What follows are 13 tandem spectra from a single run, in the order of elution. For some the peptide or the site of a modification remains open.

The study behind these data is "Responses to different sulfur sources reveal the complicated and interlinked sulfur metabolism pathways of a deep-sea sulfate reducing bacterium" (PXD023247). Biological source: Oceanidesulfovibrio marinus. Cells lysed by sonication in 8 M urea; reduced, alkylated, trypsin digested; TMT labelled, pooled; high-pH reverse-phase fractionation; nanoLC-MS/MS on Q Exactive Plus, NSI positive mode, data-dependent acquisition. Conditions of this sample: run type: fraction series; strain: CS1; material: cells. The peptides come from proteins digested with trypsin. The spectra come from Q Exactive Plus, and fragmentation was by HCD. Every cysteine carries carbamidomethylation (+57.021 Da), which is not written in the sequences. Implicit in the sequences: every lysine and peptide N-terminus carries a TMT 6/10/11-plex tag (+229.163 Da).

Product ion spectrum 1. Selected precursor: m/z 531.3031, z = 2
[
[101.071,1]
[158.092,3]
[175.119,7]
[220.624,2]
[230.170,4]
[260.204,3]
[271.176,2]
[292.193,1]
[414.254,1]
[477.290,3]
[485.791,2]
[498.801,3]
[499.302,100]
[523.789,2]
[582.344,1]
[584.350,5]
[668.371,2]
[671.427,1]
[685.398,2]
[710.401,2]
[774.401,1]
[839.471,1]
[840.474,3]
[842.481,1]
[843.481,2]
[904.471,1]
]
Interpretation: M(+15.99)TPAQIR
Match probability: 0.90
Molecular formula: C42[13C]4H81N12[15N]O13S
Explained intensity: 83%
Assignments: 175.12 is y1+, 584.35 is y5+, 685.40 is y6+, 774.40 is b5+, 158.09 is y1-NH3+, 271.18 is y2-NH3+, 668.37 is y6-NH3+, 414.25 is b2-CH4SO+, 582.34 is b4-CH4SO+, 710.40 is b5-CH4SO+, 499.30 is prec-CH4SO++, 101.07 is imm. Q, 230.17 is whole tag

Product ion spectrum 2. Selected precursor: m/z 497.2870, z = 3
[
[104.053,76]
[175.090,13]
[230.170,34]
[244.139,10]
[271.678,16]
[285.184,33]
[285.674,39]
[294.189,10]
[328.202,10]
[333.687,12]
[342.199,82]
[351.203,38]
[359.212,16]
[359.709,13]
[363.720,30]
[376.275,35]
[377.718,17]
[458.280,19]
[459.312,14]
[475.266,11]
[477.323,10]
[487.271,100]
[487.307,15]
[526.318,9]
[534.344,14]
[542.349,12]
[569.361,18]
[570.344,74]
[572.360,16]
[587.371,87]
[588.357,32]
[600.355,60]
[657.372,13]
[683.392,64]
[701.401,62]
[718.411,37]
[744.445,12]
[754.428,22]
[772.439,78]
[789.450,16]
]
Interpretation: EQLTAMQT(-18.01)K
Match probability: 0.85
Other candidates: anything else 0.15
Molecular formula: C59[13C]8H114N14[15N]2O19S
Explained intensity: 72%
Assignments: 376.28 is y1+, 459.31 is y2+, 587.37 is y3+, 294.19 is y3++, 718.41 is y4+, 359.71 is y4++, 789.45 is y5+, 359.21 is b1+, 487.27 is b2+, 600.36 is b3+, 701.40 is b4+, 772.44 is b5+, 569.36 is y3-H2O+, 570.34 is y3-NH3+, 285.18 is y3-H2O++, 285.67 is y3-NH3++, 683.39 is b4-H2O+, 754.43 is b5-H2O+, 572.36 is a3+, 744.45 is a5+, 104.05 is imm. M, 230.17 is whole tag

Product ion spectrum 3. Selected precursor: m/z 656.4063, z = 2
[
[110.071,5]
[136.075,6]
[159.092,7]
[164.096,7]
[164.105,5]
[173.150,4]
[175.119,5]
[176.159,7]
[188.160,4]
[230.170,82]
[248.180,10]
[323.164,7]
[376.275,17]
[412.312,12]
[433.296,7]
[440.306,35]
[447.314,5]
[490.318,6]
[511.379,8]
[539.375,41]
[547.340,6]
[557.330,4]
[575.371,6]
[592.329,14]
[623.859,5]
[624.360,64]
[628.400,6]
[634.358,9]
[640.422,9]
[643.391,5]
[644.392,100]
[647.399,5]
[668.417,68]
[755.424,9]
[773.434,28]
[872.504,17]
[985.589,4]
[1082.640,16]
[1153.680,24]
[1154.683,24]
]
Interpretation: PLVEPGGGK
Match probability: 0.99
Molecular formula: C54[13C]8H104N12[15N]2O16
Explained intensity: 65%
Assignments: 376.28 is y1+, 433.30 is y2+, 490.32 is y3+, 547.34 is y4+, 644.39 is y5+, 773.43 is y6+, 872.50 is y7+, 985.59 is y8+, 440.31 is b2+, 539.38 is b3+, 668.42 is b4+, 755.42 is y6-H2O+, 412.31 is a2+, 511.38 is a3+, 640.42 is a4+, 647.40 is prec-H2O++, 230.17 is whole tag

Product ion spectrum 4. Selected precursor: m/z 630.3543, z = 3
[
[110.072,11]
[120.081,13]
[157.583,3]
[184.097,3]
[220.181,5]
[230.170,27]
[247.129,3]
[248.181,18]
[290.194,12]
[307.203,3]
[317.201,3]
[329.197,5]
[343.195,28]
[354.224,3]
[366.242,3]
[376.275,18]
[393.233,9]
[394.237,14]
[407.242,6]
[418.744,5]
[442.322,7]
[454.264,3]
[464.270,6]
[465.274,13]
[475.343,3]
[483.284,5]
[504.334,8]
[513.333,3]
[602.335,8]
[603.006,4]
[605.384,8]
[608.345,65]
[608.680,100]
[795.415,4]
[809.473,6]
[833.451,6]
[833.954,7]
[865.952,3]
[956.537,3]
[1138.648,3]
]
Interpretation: SRPDM(+15.99)VFGFTQK via the M+2 peak
Match probability: 0.90
Molecular formula: C79[13C]8H137N19[15N]2O23S
Explained intensity: 62%
Assignments: 376.28 is y1+, 504.33 is y2+, 605.38 is y3+, 809.47 is y5+, 956.54 is y6+, 317.20 is b1+, 343.20 is b4++, 1138.65 is y8-CH4SO+, 608.35 is prec-CH4SO+++, 120.08 is imm. F, 230.17 is whole tag, 608.68 is prec-CH4SO+++ isotope

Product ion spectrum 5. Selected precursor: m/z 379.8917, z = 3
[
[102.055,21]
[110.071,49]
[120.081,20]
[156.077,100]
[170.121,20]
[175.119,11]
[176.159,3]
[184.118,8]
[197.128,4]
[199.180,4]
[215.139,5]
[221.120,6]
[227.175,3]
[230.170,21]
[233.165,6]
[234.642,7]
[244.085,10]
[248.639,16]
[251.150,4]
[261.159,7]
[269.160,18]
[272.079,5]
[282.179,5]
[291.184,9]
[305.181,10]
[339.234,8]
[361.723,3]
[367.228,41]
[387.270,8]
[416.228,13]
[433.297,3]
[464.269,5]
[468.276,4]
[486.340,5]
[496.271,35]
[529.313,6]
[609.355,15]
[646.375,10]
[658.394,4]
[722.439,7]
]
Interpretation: HELIFLH
Match probability: 0.99
Molecular formula: C52[13C]4H85N12[15N]O12
Explained intensity: 78%
Assignments: 156.08 is y1+, 269.16 is y2+, 416.23 is y3+, 529.31 is y4+, 367.23 is b1+, 184.12 is b1++, 496.27 is b2+, 248.64 is b2++, 609.36 is b3+, 305.18 is b3++, 722.44 is b4+, 361.72 is b4++, 251.15 is y2-H2O+, 339.23 is a1+, 468.28 is a2+, 199.18 is int LI-CO, 227.18 is int LI, 233.17 is int IF-CO, 261.16 is int IF, 102.06 is imm. E, 110.07 is imm. H, 120.08 is imm. F, 230.17 is whole tag

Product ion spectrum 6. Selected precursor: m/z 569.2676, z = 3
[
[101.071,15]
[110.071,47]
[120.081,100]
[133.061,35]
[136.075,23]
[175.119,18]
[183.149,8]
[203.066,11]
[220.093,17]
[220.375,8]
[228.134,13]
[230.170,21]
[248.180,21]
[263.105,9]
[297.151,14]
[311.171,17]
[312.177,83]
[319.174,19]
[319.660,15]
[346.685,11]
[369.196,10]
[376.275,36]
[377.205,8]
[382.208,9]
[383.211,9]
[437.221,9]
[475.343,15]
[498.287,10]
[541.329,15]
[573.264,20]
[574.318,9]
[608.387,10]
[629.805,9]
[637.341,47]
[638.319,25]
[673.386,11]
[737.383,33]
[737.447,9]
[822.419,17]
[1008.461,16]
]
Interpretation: DWEGYQHLPMSN
Match probability: 0.75
Other candidates: anything else 0.25
Assignments: 133.06 is y1+, 220.09 is y2+, 1008.46 is b6+, 573.26 is b7++, 629.81 is b8++, 203.07 is y2-NH3+, 101.07 is imm. Q, 110.07 is imm. H, 136.08 is imm. Y, 230.17 is whole tag

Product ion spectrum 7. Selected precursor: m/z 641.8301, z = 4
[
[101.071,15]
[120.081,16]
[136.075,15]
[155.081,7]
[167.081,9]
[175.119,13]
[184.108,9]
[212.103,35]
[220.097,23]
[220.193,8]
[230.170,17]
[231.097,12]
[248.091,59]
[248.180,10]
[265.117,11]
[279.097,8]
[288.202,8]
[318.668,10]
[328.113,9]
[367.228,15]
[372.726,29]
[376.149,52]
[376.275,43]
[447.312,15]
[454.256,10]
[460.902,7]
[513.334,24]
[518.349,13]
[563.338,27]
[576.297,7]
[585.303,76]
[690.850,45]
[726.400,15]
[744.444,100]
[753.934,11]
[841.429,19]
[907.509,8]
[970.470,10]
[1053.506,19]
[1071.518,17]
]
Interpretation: YAVYDETIPNPTDEN(+0.98)VHK
Match probability: 0.85
Other candidates: anything else 0.15
Molecular formula: C109[13C]8H176N24[15N]2O38
Explained intensity: 40%
Assignments: 376.28 is y1+, 513.33 is y2+, 585.30 is y8++, 690.85 is y10++, 460.90 is y10+++, 563.34 is b3+, 726.40 is b4+, 841.43 is b5+, 970.47 is b6+, 1071.52 is b7+, 576.30 is y8-H2O++, 1053.51 is b7-H2O+, 136.08 is imm. Y, 230.17 is whole tag

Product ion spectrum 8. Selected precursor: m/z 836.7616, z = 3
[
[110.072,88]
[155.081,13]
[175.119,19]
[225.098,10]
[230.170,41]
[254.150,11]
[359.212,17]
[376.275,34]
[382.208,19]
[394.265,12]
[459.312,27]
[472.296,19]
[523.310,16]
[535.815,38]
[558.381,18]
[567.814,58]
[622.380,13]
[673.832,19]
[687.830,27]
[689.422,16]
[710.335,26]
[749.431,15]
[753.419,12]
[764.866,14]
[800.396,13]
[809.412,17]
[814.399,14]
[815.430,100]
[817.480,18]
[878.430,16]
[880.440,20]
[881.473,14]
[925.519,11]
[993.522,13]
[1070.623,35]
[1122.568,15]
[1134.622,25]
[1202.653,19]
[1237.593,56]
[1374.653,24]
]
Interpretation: FW(+31.99)DVALEDHPGVQMVM(+15.99)K
Match probability: 0.85
Other candidates: anything else 0.15
Molecular formula: C107[13C]8H176N24[15N]2O32S2
Explained intensity: 83%
Assignments: 376.28 is y1+, 523.31 is y2+, 622.38 is y3+, 753.42 is y4+, 881.47 is y5+, 1134.62 is y8+, 567.81 is y8++, 710.34 is b3+, 880.44 is b5+, 993.52 is b6+, 1122.57 is b7+, 1237.59 is b8+, 1374.65 is b9+, 687.83 is b9++, 764.87 is b11++, 814.40 is b12++, 878.43 is b13++, 459.31 is y2-CH4SO+, 558.38 is y3-CH4SO+, 689.42 is y4-CH4SO+, 817.48 is y5-CH4SO+, 1070.62 is y8-CH4SO+, 535.82 is y8-CH4SO++, 815.43 is prec-CH4SO+++, 155.08 is int PG, 254.15 is int PGV, 382.21 is int PGVQ, 110.07 is imm. H, 230.17 is whole tag

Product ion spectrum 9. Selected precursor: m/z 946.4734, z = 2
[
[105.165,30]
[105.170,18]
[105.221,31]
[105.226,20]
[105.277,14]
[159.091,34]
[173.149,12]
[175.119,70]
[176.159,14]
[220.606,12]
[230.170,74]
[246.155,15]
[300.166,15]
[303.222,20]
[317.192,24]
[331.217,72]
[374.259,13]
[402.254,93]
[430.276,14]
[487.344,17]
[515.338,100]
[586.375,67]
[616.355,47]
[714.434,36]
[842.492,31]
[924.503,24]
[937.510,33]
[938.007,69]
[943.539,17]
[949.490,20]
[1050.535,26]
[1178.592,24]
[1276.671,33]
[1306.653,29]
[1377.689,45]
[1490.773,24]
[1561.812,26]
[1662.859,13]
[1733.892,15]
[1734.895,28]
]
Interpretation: ALFWQGEAYYQMR
Match probability: 0.55
Other candidates: anything else 0.45
Assignments: 175.12 is y1+, 159.09 is imm. W, 230.17 is whole tag

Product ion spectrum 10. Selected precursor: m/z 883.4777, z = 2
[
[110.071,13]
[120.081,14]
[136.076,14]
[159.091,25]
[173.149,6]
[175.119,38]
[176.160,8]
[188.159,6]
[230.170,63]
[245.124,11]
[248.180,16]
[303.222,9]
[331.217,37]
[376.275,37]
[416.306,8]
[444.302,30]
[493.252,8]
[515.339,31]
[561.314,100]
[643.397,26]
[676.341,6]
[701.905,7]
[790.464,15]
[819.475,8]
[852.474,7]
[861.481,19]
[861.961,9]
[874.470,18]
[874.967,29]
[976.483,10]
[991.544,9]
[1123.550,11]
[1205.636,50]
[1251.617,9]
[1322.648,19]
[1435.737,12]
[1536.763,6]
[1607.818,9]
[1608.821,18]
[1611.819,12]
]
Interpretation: TLAQFSNVDWLSR
Match probability: 0.99
Molecular formula: C77[13C]4H125N20[15N]O23
Explained intensity: 74%
Assignments: 175.12 is y1+, 561.31 is y4+, 676.34 is y5+, 976.48 is y8+, 1123.55 is y9+, 1251.62 is y10+, 1322.65 is y11+, 1435.74 is y12+, 331.22 is b1+, 444.30 is b2+, 515.34 is b3+, 643.40 is b4+, 790.46 is b5+, 991.54 is b7+, 1205.64 is b9+, 245.12 is y2-NH3+, 303.22 is a1+, 416.31 is a2+, 874.47 is prec-H2O++, 874.97 is prec-NH3++, 120.08 is imm. F, 159.09 is imm. W, 230.17 is whole tag

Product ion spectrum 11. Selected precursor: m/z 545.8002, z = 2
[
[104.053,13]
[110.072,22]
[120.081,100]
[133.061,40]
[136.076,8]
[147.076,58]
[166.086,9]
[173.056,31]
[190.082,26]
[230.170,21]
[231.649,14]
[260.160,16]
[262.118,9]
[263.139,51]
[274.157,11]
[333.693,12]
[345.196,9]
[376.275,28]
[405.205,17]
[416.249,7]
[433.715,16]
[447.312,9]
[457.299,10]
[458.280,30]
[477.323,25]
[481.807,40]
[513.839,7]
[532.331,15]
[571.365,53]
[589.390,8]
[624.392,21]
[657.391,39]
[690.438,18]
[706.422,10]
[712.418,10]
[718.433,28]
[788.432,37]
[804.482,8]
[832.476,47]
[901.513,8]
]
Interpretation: WQLMLGN
Match probability: 0.95
Molecular formula: C47[13C]4H80N11[15N]O12S
Explained intensity: 24%
Assignments: 133.06 is y1+, 190.08 is y2+, 416.25 is b1+, 657.39 is b3+, 788.43 is b4+, 901.51 is b5+, 173.06 is y2-NH3+, 104.05 is imm. M, 230.17 is whole tag

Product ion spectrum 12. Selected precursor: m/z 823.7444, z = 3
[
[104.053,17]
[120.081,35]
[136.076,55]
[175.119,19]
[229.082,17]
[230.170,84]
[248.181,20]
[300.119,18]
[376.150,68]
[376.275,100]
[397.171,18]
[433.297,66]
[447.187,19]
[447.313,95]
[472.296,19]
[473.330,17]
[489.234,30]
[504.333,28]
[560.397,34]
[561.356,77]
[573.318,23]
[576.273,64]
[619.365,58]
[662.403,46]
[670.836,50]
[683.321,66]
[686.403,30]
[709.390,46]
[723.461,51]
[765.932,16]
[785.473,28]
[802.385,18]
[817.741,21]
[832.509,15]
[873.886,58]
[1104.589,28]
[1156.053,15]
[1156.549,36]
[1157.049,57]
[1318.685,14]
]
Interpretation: unidentified

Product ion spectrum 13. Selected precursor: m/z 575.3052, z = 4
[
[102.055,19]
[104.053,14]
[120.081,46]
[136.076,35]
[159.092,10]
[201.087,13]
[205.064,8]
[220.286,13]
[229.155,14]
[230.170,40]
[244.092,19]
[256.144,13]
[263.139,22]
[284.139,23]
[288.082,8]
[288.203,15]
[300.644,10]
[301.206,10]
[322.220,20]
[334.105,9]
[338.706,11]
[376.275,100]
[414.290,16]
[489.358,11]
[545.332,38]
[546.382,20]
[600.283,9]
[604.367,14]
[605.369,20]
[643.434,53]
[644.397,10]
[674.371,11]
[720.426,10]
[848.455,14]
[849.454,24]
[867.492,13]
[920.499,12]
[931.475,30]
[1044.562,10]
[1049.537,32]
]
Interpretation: AIMVGDDLMFGM(+15.99)EPGIK
Match probability: 0.50
Other candidates: AIMVGDDLM(+15.99)FGMEPGIK 0.50
These differ only in where the modification sits.
Assignments under the best match: 376.28 is y1+, 489.36 is y2+, 546.38 is y3+, 643.43 is y4+, 322.22 is y4++, 301.21 is b1+, 414.29 is b2+, 545.33 is b3+, 644.40 is b4+, 931.48 is b7+, 1044.56 is b8+, 205.06 is int GM(+15.99), 288.08 is int GDD, 334.11 is int GM(+15.99)E, 102.06 is imm. E, 104.05 is imm. M, 120.08 is imm. F, 230.17 is whole tag